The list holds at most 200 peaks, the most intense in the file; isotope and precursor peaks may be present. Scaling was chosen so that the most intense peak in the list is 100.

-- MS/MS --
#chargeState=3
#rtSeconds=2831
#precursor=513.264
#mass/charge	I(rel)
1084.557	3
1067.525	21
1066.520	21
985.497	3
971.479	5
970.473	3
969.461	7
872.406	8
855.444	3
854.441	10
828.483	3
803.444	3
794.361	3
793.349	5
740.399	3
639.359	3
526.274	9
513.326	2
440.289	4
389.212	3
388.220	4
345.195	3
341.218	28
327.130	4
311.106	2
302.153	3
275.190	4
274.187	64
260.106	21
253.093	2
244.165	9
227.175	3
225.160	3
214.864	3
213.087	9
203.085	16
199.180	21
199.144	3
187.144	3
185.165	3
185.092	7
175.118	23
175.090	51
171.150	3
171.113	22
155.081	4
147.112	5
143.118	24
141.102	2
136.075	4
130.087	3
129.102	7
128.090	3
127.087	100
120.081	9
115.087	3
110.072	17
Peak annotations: 175.118 = y1 | 274.187 = y2 | 389.212 = y3 | 526.274 = y4 | 639.359 = y5 | 740.399 = y6 | 854.441 = y7 | 969.461 = y8 | 1066.520 = y9 | 203.085 = b2 | 260.106 = b3 | 175.090 = a2 | 143.118 = int(GL-CO) | 171.113 = int(GL) | 185.092 = int(PD-CO) | 213.087 = int(PD) | 253.093 = int(HD) | 302.153 = int(MGL) | 327.130 = int(PDN) | 110.072 = imm. H | 275.190 = y2 isotope | 855.444 = y7 isotope | 1067.525 = y9 isotope
Proposed peptide: AMGLVPDNTLHDVR, 99%
Formula: C65H108N20O21S
Theoretical neutral mass: 1536.7719 Da
Matched intensity: 57%
Precursor neutral mass: 1536.770 Da
Order not fixed by the main ion series: A1-M2, L4-V5

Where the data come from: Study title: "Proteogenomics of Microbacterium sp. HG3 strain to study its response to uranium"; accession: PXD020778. Sample species: Microbacterium sp. Sample conditions: strain: HG3. For digestion, trypsin was used. These spectra were measured on Q Exactive HF.